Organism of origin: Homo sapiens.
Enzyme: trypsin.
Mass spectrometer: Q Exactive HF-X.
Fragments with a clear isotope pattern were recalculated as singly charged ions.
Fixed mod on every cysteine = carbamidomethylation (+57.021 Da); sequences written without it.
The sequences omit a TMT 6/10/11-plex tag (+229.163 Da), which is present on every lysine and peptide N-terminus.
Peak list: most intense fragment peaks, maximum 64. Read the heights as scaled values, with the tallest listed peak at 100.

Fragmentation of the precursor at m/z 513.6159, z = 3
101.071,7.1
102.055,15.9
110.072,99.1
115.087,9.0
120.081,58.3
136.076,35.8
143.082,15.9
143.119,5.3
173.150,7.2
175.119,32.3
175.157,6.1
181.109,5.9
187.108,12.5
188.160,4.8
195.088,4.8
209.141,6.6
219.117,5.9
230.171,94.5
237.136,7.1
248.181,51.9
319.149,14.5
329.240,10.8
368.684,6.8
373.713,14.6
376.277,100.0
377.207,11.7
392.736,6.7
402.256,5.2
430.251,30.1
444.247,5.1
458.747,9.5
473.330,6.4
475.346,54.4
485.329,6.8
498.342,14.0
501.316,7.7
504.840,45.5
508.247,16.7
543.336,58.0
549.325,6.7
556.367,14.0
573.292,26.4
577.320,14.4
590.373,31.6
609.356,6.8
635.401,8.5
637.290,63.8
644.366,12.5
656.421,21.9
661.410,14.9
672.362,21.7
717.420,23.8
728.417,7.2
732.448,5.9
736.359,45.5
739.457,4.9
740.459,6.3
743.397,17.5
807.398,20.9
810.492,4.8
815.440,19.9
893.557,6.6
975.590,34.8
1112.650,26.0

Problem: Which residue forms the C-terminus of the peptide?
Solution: K = lysine.

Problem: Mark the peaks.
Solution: 376.277 [y1 +K]; 475.346 [y2 +V]; 590.373 [y3 +D]; 661.410 [y4 +A]; 732.448 [y5 +A]; 377.207 [b1 +M[Oxidation]]; 508.247 [b2 +M]; 637.290 [b3 +E]; 736.359 [b4 +V]; 807.398 [b5 +A]; 444.247 [b2-CH4SO]; 573.292 [b3-CH4SO]; 672.362 [b4-CH4SO]; 743.397 [b5-CH4SO]; 102.055 [Imm-E]; 230.171 [intact tag]

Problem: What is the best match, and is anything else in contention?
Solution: M[Oxidation]MEVAAADVK
Match confidence: 90%
Not ruled out: MM[Oxidation]EVAAADVK (5%)

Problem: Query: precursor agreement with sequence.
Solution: Calc. m/z 513.6156, error +0.6 ppm.

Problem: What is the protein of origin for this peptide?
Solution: Cytosolic non-specific dipeptidase (CNDP2, Q96KP4), residues 44 to 53.

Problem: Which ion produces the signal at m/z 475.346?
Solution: The annotation at m/z 475.346 is y2, which stands for the last 2 residues (VK), charge 1+.

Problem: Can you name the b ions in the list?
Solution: b1, b2, b3, b4 and b5.